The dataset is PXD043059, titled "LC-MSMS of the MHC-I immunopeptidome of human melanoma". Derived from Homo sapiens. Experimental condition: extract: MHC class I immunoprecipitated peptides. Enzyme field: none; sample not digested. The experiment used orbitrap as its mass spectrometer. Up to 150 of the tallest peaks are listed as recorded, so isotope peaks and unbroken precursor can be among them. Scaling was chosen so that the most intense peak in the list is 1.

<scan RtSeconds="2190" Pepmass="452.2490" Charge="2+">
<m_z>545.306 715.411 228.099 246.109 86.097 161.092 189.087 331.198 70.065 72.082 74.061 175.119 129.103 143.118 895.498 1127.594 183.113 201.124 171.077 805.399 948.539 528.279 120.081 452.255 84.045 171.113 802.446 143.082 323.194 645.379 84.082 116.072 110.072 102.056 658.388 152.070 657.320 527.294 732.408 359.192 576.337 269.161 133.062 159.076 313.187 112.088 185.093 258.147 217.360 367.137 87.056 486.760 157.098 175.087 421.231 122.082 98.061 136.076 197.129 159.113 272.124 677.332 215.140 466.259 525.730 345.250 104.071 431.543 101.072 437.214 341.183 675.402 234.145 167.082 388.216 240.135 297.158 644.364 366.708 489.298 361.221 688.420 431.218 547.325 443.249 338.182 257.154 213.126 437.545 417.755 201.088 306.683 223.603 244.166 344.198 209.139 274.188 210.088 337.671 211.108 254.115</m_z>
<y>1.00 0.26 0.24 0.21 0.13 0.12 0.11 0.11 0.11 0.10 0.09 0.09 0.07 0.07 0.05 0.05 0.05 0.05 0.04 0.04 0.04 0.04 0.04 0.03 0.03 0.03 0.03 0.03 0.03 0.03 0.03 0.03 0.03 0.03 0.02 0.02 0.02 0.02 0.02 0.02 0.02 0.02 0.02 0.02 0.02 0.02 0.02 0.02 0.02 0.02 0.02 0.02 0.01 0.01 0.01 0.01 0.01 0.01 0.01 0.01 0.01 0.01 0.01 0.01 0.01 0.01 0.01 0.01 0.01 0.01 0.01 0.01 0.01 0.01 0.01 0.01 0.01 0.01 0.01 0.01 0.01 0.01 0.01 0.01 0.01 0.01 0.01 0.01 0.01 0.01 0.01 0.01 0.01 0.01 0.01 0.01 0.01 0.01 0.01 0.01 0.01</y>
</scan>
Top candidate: TSGLPSSVR
Probability correct: 0.99
Chemical formula: C37H66N12O14 | Theoretical neutral mass: 902.4821 Da | Precursor mass error: +1.4 ppm | Bonds covered: 7 of 8 | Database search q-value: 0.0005 | Precursor neutral mass: 902.483 Da
Matched peaks: 545.31 is y5+, 715.41 is y7+, 228.10 is b3-H2O+, 246.11 is b3+, 86.10 is immonium L/I, 161.09 is a2+, 189.09 is b2+, 331.20 is a4+, 70.07 is immonium P, 72.08 is immonium V, 74.06 is a1+, 175.12 is y1+, 143.12 is int(GL-CO), 171.08 is b2-H2O+, 528.28 is y5-NH3+, 171.11 is int(GL), 802.45 is y8+, 658.39 is y6+, 527.29 is y5-H2O+, 359.19 is b4+, 112.09 is immonium R-NH3, 185.09 is int(PS), 258.15 is int(SGL), 157.10 is int(PS-CO), 272.12 is int(PSS), 341.18 is b4-H2O+, 167.08 is int(PS-H2O), 240.14 is int(SGL-H2O), 361.22 is y3+, 344.20 is y3-NH3+, 274.19 is y2+, 254.12 is int(PSS-H2O)